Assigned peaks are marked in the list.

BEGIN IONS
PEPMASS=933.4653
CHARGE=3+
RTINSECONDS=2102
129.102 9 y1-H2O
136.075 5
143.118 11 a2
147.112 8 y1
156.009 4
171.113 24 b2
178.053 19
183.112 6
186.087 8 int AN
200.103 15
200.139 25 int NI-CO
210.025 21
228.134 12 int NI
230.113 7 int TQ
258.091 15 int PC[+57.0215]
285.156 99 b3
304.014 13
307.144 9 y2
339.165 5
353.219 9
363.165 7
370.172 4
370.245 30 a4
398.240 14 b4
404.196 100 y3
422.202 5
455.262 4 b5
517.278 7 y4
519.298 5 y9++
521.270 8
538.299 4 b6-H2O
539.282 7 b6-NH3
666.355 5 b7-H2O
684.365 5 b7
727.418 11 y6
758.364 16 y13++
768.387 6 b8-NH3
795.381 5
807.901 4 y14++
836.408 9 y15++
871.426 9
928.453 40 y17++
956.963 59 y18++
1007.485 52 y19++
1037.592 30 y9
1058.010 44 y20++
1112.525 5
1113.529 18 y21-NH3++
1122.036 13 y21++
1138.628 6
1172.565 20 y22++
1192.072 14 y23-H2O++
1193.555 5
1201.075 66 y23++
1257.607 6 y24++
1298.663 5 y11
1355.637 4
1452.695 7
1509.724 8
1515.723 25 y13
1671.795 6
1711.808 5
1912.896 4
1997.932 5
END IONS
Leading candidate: VANIGTQTTGPSGVGC[+57.0215]C[+57.0215]TPGRPLLPC[+57.0215]K
How sure: confident
Other contenders: -
Elemental formula: C116H196N36O38S3
Calculated mass: 2797.3673 Da
Mass error: +2.4 ppm
Explained intensity: 82%
Cleavages seen: 19 of 26
Organism: Homo sapiens
Order not shown by the fragments: V1-A2, P11-S12, G15-C16, C17-T18, P19-R21, P22-L23

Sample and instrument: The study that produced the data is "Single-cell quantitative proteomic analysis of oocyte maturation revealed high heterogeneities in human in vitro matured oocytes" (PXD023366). The sample was taken from Homo sapiens. Sample conditions: material: oocyte (single cell); time: metaphase II; treatment: in vivo maturation. Proteins were digested with trypsin. Recorded with HCD fragmentation (instrument: Q Exactive HF).